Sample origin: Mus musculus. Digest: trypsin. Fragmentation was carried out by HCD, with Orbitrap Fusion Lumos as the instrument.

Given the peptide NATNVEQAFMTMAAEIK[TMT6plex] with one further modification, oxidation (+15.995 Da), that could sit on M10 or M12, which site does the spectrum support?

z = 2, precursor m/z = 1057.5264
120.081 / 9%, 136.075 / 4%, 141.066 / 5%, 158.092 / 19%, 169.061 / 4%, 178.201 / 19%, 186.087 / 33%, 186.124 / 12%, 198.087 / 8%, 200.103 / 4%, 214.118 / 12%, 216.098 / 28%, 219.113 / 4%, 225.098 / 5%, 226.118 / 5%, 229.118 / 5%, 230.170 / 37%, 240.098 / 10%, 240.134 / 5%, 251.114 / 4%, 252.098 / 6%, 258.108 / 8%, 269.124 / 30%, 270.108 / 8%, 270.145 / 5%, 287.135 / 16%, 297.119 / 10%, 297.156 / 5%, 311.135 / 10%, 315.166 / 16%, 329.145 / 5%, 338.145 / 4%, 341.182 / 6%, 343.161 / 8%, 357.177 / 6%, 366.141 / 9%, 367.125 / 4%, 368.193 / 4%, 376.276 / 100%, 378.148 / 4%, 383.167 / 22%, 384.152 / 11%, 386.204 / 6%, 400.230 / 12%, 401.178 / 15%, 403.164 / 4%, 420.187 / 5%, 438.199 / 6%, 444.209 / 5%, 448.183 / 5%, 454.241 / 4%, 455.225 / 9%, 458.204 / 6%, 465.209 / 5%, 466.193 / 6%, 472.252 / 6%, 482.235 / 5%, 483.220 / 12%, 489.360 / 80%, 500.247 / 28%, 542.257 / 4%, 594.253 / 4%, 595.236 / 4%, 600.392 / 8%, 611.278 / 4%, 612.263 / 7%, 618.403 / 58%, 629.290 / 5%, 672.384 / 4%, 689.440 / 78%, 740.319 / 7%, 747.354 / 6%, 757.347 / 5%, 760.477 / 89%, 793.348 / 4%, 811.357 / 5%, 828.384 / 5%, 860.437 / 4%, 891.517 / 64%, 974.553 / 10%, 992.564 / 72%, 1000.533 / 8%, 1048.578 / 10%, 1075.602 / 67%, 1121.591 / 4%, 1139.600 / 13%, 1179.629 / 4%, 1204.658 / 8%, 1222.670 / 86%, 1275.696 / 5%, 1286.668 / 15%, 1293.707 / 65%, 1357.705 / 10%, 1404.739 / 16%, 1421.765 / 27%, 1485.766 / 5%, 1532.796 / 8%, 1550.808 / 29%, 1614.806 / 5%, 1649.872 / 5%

M10 accounts for y(6) at 891.517 and y(7) at 992.564, which M12 cannot do. Site = M10; peptide = NATNVEQAFM[Oxidation]TMAAEIK[TMT6plex].

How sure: 99%
Annotation: y(1) 376.276 | y(5) 760.477 | y(9)-CH4SO 1222.670 | y(2) 489.360 | y(4) 689.440 | y(7) 992.564 | y(8)-CH4SO 1075.602 | y(10)-CH4SO 1293.707 | y(6) 891.517 | y(3) 618.403 | tag ion 230.170 | b(2) 186.087 | b(3)-H2O 269.124 | y(12)-CH4SO 1550.808 | internal TN 216.098 | b(5) 500.247 | y(11)-CH4SO 1421.765 | b(4)-H2O 383.167 | a(2) 158.092 | b(3) 287.135 | internal TNV 315.166 | y(9) 1286.668 | b(4) 401.178 | y(8) 1139.600 | b(5)-NH3 483.220 | internal NV-CO 186.124 | internal NV 214.118 | b(4)-NH3 384.152 | internal EQ-H2O 240.098 | y(10) 1357.705 | internal EQA-H2O 311.135 | y(7)-H2O 974.553 | imm. F 120.081 | internal EQ 258.108 | b(3)-NH3 270.108 | y(3)-H2O 600.392 | internal TN-H2O 198.087 | internal NVE 343.161 | b(7)-NH3 740.319 | b(6)-NH3 612.263 | a(5) 472.252 | internal VEQ 357.177 | internal ATNV 386.204 | b(8)-NH3 811.357 | internal EQA 329.145 | b(8) 828.384 | y(13)-CH4SO 1649.872 | y(12) 1614.806 | b(6) 629.290 | internal TNVE 444.209 | b(5)-H2O 482.235 | internal VE 229.118 | y(11) 1485.766 | internal TNV-H2O 297.156 | b(7) 757.347 | internal QA 200.103 | y(8)-H2O 1121.591 | internal MAAE 403.164 | b(2)-NH3 169.061 | b(6)-H2O 611.278 | internal AF 219.113